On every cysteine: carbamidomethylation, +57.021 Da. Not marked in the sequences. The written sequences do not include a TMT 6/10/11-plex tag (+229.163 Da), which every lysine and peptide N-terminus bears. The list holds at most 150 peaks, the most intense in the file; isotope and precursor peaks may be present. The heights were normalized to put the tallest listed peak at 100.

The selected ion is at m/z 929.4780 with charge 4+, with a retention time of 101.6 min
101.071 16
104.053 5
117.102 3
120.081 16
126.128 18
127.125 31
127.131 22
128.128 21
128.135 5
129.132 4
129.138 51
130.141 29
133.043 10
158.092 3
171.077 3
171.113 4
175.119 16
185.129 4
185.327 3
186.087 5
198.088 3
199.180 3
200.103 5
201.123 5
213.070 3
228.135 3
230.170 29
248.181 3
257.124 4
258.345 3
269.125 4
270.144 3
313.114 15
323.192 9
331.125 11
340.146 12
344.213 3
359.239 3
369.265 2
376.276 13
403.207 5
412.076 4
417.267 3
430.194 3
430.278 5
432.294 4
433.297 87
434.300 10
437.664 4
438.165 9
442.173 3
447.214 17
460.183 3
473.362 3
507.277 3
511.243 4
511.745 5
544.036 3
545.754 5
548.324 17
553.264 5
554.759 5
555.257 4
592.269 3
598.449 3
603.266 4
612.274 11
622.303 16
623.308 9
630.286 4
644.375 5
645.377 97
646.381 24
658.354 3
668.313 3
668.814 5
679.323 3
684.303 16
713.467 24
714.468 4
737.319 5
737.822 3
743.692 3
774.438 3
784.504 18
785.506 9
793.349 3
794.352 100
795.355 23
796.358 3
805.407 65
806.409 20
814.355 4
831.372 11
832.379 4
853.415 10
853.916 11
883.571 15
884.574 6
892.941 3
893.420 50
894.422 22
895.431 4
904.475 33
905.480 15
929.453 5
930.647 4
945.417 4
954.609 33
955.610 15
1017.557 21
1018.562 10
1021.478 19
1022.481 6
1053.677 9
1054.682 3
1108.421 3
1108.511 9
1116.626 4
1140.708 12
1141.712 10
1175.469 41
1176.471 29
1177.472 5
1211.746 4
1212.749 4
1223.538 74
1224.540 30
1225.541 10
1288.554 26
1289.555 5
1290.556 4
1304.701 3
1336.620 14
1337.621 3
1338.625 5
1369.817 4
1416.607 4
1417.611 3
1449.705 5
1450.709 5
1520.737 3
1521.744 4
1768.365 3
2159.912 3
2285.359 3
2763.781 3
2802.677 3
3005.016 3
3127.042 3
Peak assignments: 376.276 is y1 +K, 433.297 is y2 +G, 548.324 is y3 +D, 645.377 is y4 +P, 323.192 is y4 2+, 805.407 is y5 +C, 403.207 is y5 2+, 904.475 is y6 +V, 1017.557 is y7 +L, 1116.626 is y8 +V, 1304.701 is y10 +TS, 344.213 is b1 +N, 507.277 is b2 +Y, 622.303 is b3 +D, 679.323 is b4 +G, 794.352 is b5 +D, 893.420 is b6 +V, 1021.478 is b7 +Q, 1108.511 is b8 +S, 1223.538 is b9 +D, 1336.620 is b10 +I, 1449.705 is b11 +L, 1520.737 is b12 +A, 158.092 is int QG-CO, 171.113 is int LG, 185.129 is int LA, 186.087 is int QG, 200.103 is int AQ, 201.123 is int SL, 228.135 is int VQ, 257.124 is int AQG, 313.114 is int QSD-H2O, 331.125 is int QSD, 430.194 is int DVQS, 101.071 is imm. Q, 104.053 is imm. M, 120.081 is imm. F, 133.043 is imm. C(cam), 230.170 is intact tag, 126.128 is tag reporter, 127.125 is tag reporter, 127.131 is tag reporter, 128.128 is tag reporter, 128.135 is tag reporter, 129.132 is tag reporter, 129.138 is tag reporter, 130.141 is tag reporter, 434.300 is y2 M+1, 623.308 is b3 M+1, 646.381 is y4 M+1, 795.355 is b5 M+1, 796.358 is b5 M+2, 806.409 is y5 M+1, 894.422 is b6 M+1, 895.431 is b6 M+2, 905.480 is y6 M+1, 1018.562 is y7 M+1, 1022.481 is b7 M+1, 1224.540 is b9 M+1, 1225.541 is b9 M+2, 1337.621 is b10 M+1, 1450.709 is b11 M+1, 1521.744 is b12 M+1
ID: NYDGDVQSDILAQGFGSLGLMTSVLVCPDGK
Probability: 0.99
Alternative assignments: none close
Elemental formula: C156[13C]8H262N38[15N]2O53S2; Theoretical neutral mass: 3713.8686 Da; Protein's organism: Mus musculus; Precursor neutral mass: 3713.883 Da; Stretches of unproven order: Q13-M21, T22-S23

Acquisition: The material is from Mus musculus. Sample conditions: strain: C57BL/6J; material: heart left ventricle. The proteins were cleaved with trypsin. The spectra come from Q Exactive, and fragmentation was by HCD.